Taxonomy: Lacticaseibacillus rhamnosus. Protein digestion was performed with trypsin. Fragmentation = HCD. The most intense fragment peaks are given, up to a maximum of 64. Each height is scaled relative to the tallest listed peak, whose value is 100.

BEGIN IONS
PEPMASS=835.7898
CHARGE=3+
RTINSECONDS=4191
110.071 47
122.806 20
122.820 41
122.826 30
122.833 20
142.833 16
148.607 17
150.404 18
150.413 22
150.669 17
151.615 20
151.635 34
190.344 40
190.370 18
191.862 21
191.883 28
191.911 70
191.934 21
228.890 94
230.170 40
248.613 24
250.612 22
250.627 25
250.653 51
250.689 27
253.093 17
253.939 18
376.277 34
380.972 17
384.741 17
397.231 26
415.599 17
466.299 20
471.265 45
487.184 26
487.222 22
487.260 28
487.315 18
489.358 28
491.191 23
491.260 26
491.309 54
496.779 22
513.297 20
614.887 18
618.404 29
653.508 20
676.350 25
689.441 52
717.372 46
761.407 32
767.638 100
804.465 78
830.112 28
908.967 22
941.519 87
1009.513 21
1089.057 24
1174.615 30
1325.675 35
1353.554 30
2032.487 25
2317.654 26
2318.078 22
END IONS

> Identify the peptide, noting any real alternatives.
[+229.1629]-VHQAQAQTEQTLHDAELK[+229.1629]
Confidence in the match: almost certain

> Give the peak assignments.
941.519 = y6, 804.465 = y5, 689.441 = y4, 110.071 = imm(H), 717.372 = b11-H2O²⁺, 471.265 = y6²⁺, 230.170 = intact tag, 376.277 = y1, 618.404 = y3, 830.112 = p-NH3³⁺, 489.358 = y2, 397.231 = b5²⁺, 1089.057 = y17²⁺, 496.779 = b7²⁺, 908.967 = b14²⁺, 466.299 = b2

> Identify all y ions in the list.
y1, y2, y3, y4, y5, y6 and y17.

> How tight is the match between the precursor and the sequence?
Using the theoretical m/z of 835.7869, one obtains an error of +3.5 ppm.

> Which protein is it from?
Cell division protein DivIVA (CYJ91_02840, A0AAP8J1I0), residues 115 to 132 (other genes whose proteins hold it: 3).